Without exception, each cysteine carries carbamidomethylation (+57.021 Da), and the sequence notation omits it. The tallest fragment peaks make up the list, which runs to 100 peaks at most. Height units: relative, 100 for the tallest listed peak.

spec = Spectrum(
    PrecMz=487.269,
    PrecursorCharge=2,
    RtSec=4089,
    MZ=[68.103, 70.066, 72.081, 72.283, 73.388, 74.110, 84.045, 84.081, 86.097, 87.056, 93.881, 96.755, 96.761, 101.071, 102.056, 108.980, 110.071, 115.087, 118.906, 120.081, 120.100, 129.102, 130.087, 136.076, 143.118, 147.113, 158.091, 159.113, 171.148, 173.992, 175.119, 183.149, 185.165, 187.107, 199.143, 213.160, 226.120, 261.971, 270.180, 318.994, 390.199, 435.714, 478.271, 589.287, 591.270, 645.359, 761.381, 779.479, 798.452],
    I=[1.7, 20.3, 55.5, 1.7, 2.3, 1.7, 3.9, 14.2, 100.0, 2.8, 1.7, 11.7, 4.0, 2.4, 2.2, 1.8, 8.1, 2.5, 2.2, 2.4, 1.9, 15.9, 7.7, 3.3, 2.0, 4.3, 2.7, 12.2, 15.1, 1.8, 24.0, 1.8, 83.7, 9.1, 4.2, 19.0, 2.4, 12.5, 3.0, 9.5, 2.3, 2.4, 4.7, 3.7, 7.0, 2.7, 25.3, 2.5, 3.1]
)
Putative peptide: LVGLNSNEK, probable, 95%
Modified residues: none | Calculated mass: 972.5240 Da | Share of listed intensity explained: 66% | Bond coverage: 5 of 8 | Protein: Class II aldolase/adducin N-terminal domain-containing protein (TRIADDRAFT_64226, B3S6Q8) | Order taken from the database: L1-V2, N5-S6, N7-E8
Assignments:
| m/z | ion |
|---|---|
| 72.081 | V immonium |
| 84.045 | E-H2O immonium |
| 84.081 | K-NH3 immonium |
| 86.097 | L/I immonium |
| 87.056 | N immonium |
| 102.056 | E immonium |
| 129.102 | y1-H2O |
| 130.087 | y1-NH3 |
| 147.113 | y1 |
| 185.165 | a2 |
| 213.160 | b2 |
| 270.180 | b3 |
| 390.199 | y3 |
| 478.271 | parent-H2O++ |
| 591.270 | y5 |
| 761.381 | y7 |

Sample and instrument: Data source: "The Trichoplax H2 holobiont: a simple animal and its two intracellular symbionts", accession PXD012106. The material is from Trichoplax sp. H2. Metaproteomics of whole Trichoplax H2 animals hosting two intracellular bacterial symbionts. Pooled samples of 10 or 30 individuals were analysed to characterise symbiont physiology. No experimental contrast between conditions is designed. FASP digestion of pooled Trichoplax (10 or 30 animals), 0.8-3 ug peptide, nanoLC 75 cm C18 column with 460 min gradient, Q Exactive Plus. For digestion, trypsin was used. Peptides were fragmented with HCD.